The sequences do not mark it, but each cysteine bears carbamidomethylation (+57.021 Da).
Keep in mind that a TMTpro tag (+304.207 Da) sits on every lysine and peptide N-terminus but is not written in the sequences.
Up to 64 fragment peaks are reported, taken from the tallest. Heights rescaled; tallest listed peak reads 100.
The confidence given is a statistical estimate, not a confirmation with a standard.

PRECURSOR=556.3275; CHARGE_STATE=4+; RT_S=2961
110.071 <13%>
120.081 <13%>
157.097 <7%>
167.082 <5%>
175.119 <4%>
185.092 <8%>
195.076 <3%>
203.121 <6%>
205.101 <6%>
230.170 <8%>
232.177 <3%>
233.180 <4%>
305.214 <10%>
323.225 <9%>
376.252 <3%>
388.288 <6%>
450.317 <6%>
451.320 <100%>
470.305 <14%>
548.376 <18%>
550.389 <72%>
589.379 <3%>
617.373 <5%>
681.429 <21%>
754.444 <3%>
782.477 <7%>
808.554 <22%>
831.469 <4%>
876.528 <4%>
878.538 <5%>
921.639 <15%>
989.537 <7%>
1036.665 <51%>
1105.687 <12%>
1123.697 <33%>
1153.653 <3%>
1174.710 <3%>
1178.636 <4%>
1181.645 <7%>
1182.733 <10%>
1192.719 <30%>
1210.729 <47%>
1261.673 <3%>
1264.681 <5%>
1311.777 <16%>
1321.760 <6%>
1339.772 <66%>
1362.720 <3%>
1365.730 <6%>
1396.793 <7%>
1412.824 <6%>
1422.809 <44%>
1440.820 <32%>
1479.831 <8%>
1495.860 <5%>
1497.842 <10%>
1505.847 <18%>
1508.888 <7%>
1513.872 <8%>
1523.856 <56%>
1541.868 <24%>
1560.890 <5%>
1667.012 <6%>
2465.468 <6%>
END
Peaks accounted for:
- y1, 451.320
- y2, 550.389
- y3, 681.429
- y4, 782.477
- b1, 376.252
- b2, 808.554
- b3, 921.639
- b4, 1036.665
- b5, 1123.697
- b6, 1210.729
- b7, 1339.772
- b8, 1440.820
- b9, 1541.868
- b5-H2O, 1105.687
- b6-H2O, 1192.719
- b7-H2O, 1321.760
- b8-H2O, 1422.809
- b9-H2O, 1523.856
- a6, 1182.733
- a7, 1311.777
- a8, 1412.824
- a9, 1513.872
- intact tag, 305.214
Putative peptide: AKLDSSETTMVK 99%
Modifications: only the fixed ones; Chemical formula: C78[13C]21H171N17[15N]6O30S; Monoisotopic mass: 2221.2810 Da; Intensity explained: 72%; Bonds covered: 11 of 11; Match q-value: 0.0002; Precursor neutral mass: 2221.281 Da; Stretches of unproven order: none

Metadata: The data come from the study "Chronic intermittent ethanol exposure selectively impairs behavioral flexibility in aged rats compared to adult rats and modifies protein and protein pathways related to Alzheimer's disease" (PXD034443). Biological source: Rattus norvegicus. enzyme=trypsin. Analysis was carried out on Q Exactive HF.